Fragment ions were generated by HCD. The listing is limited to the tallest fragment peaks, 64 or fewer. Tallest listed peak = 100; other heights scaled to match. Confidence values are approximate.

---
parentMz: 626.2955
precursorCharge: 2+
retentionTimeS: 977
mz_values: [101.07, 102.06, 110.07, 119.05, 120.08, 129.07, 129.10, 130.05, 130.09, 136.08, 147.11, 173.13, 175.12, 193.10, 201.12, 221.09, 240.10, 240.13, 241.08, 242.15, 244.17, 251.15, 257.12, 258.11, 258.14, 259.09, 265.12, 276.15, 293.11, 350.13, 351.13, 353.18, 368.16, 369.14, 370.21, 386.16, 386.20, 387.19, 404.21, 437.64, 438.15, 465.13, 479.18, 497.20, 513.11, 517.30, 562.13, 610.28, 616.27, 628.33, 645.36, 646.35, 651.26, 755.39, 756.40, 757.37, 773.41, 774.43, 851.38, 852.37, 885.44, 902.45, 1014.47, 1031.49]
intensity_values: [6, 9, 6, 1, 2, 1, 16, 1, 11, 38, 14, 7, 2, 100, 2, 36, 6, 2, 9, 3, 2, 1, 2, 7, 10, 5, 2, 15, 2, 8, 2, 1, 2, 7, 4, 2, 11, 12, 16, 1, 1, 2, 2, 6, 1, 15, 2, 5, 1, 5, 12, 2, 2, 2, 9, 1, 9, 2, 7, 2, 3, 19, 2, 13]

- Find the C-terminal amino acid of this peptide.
  K, that is, lysine.

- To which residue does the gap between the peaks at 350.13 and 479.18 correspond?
  It works out to 129.05, which fits glutamate (E) (residue mass 129.04).

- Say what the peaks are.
  imm. Q 101.07 | imm. E 102.06 | y(1)-H2O+ 129.10 | y(1)-NH3+ 130.09 | imm. Y 136.08 | y(1)+ 147.11 | a(2)+ 193.10 | b(2)+ 221.09 | internal EQ-H2O 240.10 | internal EE-H2O 241.08 | internal QI 242.15 | internal QQ 257.12 | internal EQ 258.11 | y(2)-H2O+ 258.14 | internal EE 259.09 | internal YE-CO 265.12 | y(2)+ 276.15 | internal YE 293.11 | b(3)+ 350.13 | internal QQI 370.21 | y(3)-H2O+ 386.20 | y(3)-NH3+ 387.19 | y(3)+ 404.21 | b(4)+ 479.18 | y(4)+ 517.30 | y(5)-NH3+ 628.33 | y(5)+ 645.36 | y(6)-H2O+ 755.39 | y(6)-NH3+ 756.40 | y(6)+ 773.41 | y(7)-NH3+ 885.44 | y(7)+ 902.45 | y(8)-NH3+ 1014.47 | y(8)+ 1031.49

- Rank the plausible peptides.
  GYEEQQIQEK [near certain]

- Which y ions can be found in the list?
  y1, y2, y3, y4, y5, y6, y7 and y8.